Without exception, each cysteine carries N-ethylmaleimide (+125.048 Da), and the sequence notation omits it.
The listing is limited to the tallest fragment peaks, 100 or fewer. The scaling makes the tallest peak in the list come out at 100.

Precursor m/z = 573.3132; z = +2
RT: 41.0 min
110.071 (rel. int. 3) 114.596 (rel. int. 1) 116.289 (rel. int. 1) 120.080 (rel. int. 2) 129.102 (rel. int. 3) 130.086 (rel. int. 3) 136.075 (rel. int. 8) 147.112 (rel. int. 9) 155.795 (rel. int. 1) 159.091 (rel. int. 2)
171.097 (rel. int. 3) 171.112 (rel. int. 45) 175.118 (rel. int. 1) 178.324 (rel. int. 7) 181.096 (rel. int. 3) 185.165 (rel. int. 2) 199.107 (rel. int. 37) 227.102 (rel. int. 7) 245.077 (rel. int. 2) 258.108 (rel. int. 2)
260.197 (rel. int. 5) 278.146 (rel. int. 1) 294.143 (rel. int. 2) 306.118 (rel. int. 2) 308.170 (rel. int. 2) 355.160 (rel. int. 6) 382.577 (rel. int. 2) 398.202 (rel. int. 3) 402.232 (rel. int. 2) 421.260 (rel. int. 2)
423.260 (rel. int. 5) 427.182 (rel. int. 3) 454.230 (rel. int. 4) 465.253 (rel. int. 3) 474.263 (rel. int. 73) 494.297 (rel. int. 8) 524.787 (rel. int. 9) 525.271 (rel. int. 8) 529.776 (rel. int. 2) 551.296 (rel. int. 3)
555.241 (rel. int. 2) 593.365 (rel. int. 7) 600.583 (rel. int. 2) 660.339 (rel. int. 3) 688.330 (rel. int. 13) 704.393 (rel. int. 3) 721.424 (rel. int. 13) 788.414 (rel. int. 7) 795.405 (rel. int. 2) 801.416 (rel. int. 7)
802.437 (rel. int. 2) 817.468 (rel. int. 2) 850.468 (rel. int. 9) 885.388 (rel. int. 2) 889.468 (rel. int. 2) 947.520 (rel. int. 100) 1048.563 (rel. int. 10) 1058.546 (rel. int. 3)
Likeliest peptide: PTPEQVAYIK (0.99)
Mass error: -0.9 ppm; Explained intensity: 81%; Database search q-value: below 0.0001; Neutral mass: 1144.612 Da
Annotated peaks: 147.11 -> y1 | 260.20 -> y2 | 423.26 -> y3 | 494.30 -> y4 | 593.37 -> y5 | 721.42 -> y6 | 850.47 -> y7 | 947.52 -> y8 | 474.26 -> y8^2 | 1048.56 -> y9 | 524.79 -> y9^2 | 199.11 -> b2 | 129.10 -> y1-18 | 130.09 -> y1-17 | 704.39 -> y6-17 | 181.10 -> b2-18 | 278.15 -> b3-18 | 171.11 -> a2 | 227.10 -> int(PE) | 258.11 -> int(EQ) | 355.16 -> int(PEQ) | 454.23 -> int(PEQV) | 688.33 -> int(PEQVAY) | 136.08 -> imm. Y

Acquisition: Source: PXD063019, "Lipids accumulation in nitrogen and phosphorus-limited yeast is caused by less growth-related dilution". The study covers Yarrowia lipolytica and Rhodotorula toruloides. Sample details: strain: IFO0880; material: cells; method: label-free data-dependent acquisition, Orbitrap Fusion Lumos. The proteins underwent trypsin digestion. The fragments were produced by HCD.